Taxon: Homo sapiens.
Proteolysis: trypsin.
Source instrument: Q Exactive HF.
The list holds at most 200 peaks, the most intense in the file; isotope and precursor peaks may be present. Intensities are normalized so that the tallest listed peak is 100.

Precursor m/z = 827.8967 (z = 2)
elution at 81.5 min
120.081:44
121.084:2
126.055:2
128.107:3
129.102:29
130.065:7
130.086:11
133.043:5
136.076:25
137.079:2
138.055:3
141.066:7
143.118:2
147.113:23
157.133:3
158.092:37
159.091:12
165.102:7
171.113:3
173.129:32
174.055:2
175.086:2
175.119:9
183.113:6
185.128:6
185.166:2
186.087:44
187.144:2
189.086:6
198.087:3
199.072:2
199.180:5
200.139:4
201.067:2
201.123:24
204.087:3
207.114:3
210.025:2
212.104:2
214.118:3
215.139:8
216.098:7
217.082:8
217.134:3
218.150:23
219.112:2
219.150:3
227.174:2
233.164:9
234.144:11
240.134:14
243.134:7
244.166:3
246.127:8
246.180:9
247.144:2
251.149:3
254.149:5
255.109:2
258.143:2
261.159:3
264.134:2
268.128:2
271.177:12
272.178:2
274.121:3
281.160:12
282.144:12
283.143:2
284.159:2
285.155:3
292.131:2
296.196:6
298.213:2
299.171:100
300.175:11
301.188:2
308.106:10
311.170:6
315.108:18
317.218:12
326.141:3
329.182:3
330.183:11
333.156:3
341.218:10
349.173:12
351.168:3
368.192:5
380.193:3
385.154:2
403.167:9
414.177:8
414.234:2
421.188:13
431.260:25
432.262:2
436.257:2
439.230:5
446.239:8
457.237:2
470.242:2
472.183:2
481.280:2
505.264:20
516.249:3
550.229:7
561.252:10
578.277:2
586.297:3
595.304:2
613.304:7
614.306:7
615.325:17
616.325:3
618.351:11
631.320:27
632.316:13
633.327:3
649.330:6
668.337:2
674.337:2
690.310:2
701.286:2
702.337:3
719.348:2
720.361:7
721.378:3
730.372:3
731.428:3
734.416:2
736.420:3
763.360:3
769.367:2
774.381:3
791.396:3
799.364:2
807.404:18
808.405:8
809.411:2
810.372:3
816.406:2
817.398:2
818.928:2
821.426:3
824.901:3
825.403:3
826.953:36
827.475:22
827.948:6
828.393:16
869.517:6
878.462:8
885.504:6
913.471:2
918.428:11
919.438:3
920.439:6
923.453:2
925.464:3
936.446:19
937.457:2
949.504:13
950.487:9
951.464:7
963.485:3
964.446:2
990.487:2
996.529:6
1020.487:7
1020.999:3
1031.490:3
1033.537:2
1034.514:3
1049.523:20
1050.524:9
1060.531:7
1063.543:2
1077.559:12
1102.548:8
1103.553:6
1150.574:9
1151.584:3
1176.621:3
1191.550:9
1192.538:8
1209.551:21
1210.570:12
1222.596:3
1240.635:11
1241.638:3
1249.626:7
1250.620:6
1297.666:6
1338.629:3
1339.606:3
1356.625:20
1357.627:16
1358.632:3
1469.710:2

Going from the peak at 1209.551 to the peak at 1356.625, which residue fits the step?
It works out to 147.074, which fits phenylalanine (F) (residue mass 147.068).

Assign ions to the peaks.
147.113 -> y(1) +K, 218.150 -> y(2) +A, 317.218 -> y(3) +V, 431.260 -> y(4) +N, 649.330 -> y(5) +W[Dioxidation], 720.361 -> y(6) +A, 807.404 -> y(7) +S, 936.446 -> y(8) +E, 1049.523 -> y(9) +L, 1209.551 -> y(10) +C[Carbamidomethyl], 1356.625 -> y(11) +F, 1469.710 -> y(12) +L, 186.087 -> b(2) +NA, 299.171 -> b(3) +L, 446.239 -> b(4) +F, 719.348 -> b(6) +C[Carbamidomethyl]L, 129.102 -> y(1)-H2O, 130.086 -> y(1)-NH3, 200.139 -> y(2)-H2O, 201.123 -> y(2)-NH3, 414.234 -> y(4)-NH3, 918.428 -> y(8)-H2O, 1191.550 -> y(10)-H2O, 1192.538 -> y(10)-NH3, 1338.629 -> y(11)-H2O, 1339.606 -> y(11)-NH3, 281.160 -> b(3)-H2O, 282.144 -> b(3)-NH3, 158.092 -> a(2), 271.177 -> a(3), 143.118 -> internal-VA-CO, 157.133 -> internal-AL-CO, 171.113 -> internal-VA, 185.128 -> internal-AL, 189.086 -> internal-ES-CO, 199.072 -> internal-ES-H2O, 214.118 -> internal-NV, 215.139 -> internal-LE-CO, 217.082 -> internal-ES, 233.164 -> internal-LF-CO, 243.134 -> internal-LE, 246.127 -> internal-C[Carbamidomethyl]L-CO, 261.159 -> internal-LF, 274.121 -> internal-C[Carbamidomethyl]L, 285.155 -> internal-NVA, 308.106 -> internal-FC[Carbamidomethyl], 385.154 -> internal-C[Carbamidomethyl]LE-H2O, 403.167 -> internal-C[Carbamidomethyl]LE, 421.188 -> internal-LFC[Carbamidomethyl], 550.229 -> internal-FC[Carbamidomethyl]LE, 120.081 -> immonium F, 133.043 -> immonium C(cam), 159.091 -> immonium W, 121.084 -> immonium F 13C, 272.178 -> a(3) 13C, 300.175 -> b(3) 13C, 432.262 -> y(4) 13C, 808.405 -> y(7) 13C, 809.411 -> y(7) 13C2, 919.438 -> y(8)-H2O 13C, 937.457 -> y(8) 13C, 1050.524 -> y(9) 13C, 1357.627 -> y(11) 13C, 1358.632 -> y(11) 13C2

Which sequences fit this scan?
NALFC[Carbamidomethyl]LESAW[Dioxidation]NVAK
Confidence: 90%

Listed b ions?
b2, b3, b4 and b6.

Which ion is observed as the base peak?
That's b(3) at m/z 299.171, in other words the first 3 residues (NAL), charge 1+.